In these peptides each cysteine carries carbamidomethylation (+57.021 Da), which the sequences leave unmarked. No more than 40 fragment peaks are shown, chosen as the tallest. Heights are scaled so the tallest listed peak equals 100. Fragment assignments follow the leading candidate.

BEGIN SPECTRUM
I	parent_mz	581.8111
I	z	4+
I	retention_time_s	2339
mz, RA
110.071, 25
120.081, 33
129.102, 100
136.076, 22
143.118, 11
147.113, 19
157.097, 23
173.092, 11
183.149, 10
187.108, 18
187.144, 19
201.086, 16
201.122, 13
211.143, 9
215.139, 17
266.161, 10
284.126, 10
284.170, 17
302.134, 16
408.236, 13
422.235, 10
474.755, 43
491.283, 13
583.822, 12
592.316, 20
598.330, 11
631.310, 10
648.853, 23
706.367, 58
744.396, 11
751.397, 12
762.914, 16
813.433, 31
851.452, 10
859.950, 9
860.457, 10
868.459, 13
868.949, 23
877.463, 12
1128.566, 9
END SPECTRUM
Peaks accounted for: 110.071 [imm(H)], 129.102 [a2], 147.113 [y1], 157.097 [b2], 173.092 [internal AE-CO], 187.108 [internal SV], 187.144 [internal TL-CO], 201.086 [internal AE], 201.122 [internal LS], 215.139 [internal TL], 266.161 [y2-H2O], 284.126 [internal AET-H2O], 284.170 [y2], 302.134 [internal AET], 491.283 [y8^2], 592.316 [y10^2], 598.330 [y5], 648.853 [y11^2], 706.367 [y12^2], 762.914 [y13^2], 813.433 [y14^2], 868.459 [y15-H2O^2], 868.949 [y15-NH3^2], 877.463 [y15^2]
Sequence: GVAETLQTLDLSDNRIQSVHK
Est. probability: 99%
Could also be: n/a
Molecular formula: C98H166N30O35
Theoretical neutral mass: 2323.2132 Da

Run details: Experimental condition: run type: standard. Fragmentation was carried out by HCD. Material: synthetic peptides.